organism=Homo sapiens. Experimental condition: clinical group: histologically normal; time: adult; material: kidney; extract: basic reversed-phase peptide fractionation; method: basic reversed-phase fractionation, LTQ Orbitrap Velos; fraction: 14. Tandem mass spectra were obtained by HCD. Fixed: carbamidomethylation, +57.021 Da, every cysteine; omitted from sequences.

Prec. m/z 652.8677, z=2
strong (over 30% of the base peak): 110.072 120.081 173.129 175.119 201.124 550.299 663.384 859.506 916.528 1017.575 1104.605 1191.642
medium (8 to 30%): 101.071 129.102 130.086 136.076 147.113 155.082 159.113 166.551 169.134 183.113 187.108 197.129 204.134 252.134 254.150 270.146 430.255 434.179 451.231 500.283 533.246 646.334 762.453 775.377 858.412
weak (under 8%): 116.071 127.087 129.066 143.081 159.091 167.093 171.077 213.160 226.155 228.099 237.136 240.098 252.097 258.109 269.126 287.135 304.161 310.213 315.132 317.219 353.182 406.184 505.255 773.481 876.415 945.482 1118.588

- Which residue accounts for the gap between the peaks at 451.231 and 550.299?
  A gap of 99.068 fits valine (V), residue mass 99.068.

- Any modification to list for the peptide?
  No reportable modification.

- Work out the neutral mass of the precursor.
  The expression (m/z − 1.00728) × 2 evaluates to 1303.721 Da.

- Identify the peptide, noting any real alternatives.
  LSSTGPVLVFER 99%

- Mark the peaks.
  imm F 120.081 | internal GP-CO 127.087 | internal GP 155.082 | internal PV-CO 169.134 | a2 173.129 | y1 175.119 | b2-H2O 183.113 | internal PV 197.129 | b2 201.124 | internal VL 213.160 | internal GPV 254.150 | b3-H2O 270.146 | y2-NH3 287.135 | y2 304.161 | internal PVL 310.213 | y7++ 430.255 | y3 451.231 | y9-H2O++ 500.283 | y4 550.299 | y5 663.384 | y6 762.453 | y7 859.506 | y8 916.528 | y9 1017.575 | y10 1104.605 | y11 1191.642

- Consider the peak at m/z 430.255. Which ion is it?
  m/z 430.255: y7++, the last 7 residues (PVLVFER), charge 2+.